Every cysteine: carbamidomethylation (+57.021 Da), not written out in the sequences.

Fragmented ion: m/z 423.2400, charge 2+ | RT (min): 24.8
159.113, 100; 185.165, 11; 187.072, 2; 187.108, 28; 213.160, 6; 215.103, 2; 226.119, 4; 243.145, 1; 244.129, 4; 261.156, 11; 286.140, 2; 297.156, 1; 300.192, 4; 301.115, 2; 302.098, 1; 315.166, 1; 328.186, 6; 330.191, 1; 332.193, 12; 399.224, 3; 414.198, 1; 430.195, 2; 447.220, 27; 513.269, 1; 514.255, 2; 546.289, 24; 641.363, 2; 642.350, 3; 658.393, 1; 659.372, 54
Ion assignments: 261.156 [y(2)], 332.193 [y(3)], 447.220 [y(4)], 546.289 [y(5)], 659.372 [y(6)], 330.191 [y(6)++], 187.108 [b(2)], 300.192 [b(3)], 243.145 [y(2)-H2O], 244.129 [y(2)-NH3], 315.166 [y(3)-NH3], 430.195 [y(4)-NH3], 641.363 [y(6)-H2O], 642.350 [y(6)-NH3], 159.113 [a(2)], 185.165 [internal VL-CO], 187.072 [internal DA], 213.160 [internal VL], 215.103 [internal VD], 286.140 [internal VDA], 301.115 [internal DAN], 328.186 [internal LVD], 399.224 [internal LVDA]
ID: SVLVDANK
Match probability: 99%
PTMs: none
Elemental formula: C36H64N10O13
Precursor error: +0.0 ppm
Bond coverage: 5 of 7
Protein: Glycine cleavage system H protein 5 (gcvH5, O66720)
Organism: Aquifex aeolicus
Measured neutral mass: 844.465 Da

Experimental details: The sample analysed here came from Aquifex aeolicus. Protease for the digest: trypsin. The instrument in this experiment was Q Exactive; ions were fragmented by HCD.